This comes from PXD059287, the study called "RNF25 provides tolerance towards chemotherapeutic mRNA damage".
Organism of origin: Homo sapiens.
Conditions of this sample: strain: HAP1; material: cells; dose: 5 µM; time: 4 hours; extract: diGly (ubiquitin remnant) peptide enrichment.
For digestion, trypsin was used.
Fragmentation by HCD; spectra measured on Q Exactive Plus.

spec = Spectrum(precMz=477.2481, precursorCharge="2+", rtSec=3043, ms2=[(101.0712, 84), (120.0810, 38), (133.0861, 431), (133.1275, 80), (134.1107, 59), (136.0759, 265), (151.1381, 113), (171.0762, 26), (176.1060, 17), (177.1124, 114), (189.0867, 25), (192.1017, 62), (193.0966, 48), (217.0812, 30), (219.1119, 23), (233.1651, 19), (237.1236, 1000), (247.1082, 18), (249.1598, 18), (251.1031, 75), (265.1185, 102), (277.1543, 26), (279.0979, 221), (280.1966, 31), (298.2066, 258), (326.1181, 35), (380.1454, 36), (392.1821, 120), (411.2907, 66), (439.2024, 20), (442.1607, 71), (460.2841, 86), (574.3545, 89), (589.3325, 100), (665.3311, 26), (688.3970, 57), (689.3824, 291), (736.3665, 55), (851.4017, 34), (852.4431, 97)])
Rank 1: TYDYLFK[+4.0251]
Posterior probability: 0.99
Modified residues: a SILAC label on K7
Elemental formula: C47H60[2H]4N8O13
Monoisotopic mass: 952.4844 Da
Intensity explained: 70%
Cleavages seen: 6 of 6
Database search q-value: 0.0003
Stretches of unproven order: none
Peaks accounted for:
m/z 120.08: immonium F
m/z 133.13: y1-H2O
m/z 134.11: y1-NH3
m/z 136.08: immonium Y
m/z 151.14: y1
m/z 237.12: a2
m/z 247.11: b2-H2O
m/z 249.16: YL-CO internal
m/z 251.10: YD-CO internal
m/z 265.12: b2
m/z 277.15: YL internal
m/z 279.10: YD internal
m/z 280.20: y2-H2O
m/z 298.21: y2
m/z 380.15: b3
m/z 392.18: DYL internal
m/z 411.29: y3
m/z 442.16: YDY internal
m/z 574.35: y4
m/z 689.38: y5
m/z 852.44: y6